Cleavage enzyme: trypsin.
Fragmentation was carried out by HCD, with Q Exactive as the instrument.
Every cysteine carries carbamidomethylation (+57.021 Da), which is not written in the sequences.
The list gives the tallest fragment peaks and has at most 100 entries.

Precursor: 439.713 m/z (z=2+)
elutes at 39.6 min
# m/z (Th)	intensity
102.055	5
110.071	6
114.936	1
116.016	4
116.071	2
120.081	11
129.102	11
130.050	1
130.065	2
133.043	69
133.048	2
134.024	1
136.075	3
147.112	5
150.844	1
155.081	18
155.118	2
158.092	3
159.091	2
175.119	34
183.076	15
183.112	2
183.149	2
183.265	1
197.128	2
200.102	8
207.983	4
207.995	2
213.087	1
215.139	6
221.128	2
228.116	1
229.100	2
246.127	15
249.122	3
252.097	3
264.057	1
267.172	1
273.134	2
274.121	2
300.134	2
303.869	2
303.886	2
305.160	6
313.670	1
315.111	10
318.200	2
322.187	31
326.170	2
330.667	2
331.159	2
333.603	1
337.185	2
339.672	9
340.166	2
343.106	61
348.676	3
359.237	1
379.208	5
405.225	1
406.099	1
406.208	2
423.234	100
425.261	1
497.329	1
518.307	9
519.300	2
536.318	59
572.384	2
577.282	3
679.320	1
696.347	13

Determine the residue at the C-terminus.
Arginine (R)

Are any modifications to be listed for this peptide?
Yes. To be listed: cyclisation to pyroglutamate on the N-terminus.

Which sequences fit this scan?
(pyro)-QACLTFR
Reliability: 99%
Other candidates: none in contention

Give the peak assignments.
120.081 imm F; 133.043 imm C(cam); 155.081 a2; 158.092 y1-NH3; 175.119 y1; 183.076 b2; 197.128 internal-LT-H2O; 215.139 internal-LT; 221.128 internal-TF-CO; 246.127 internal-CL-CO; 249.122 internal-TF; 274.121 internal-CL; 305.160 y2-NH3; 315.111 a3; 322.187 y2; 339.672 y5-H2O^2+; 340.166 y5-NH3^2+; 343.106 b3; 348.676 y5^2+; 405.225 y3-H2O; 406.208 y3-NH3; 423.234 y3; 518.307 y4-H2O; 536.318 y4; 679.320 y5-NH3; 696.347 y5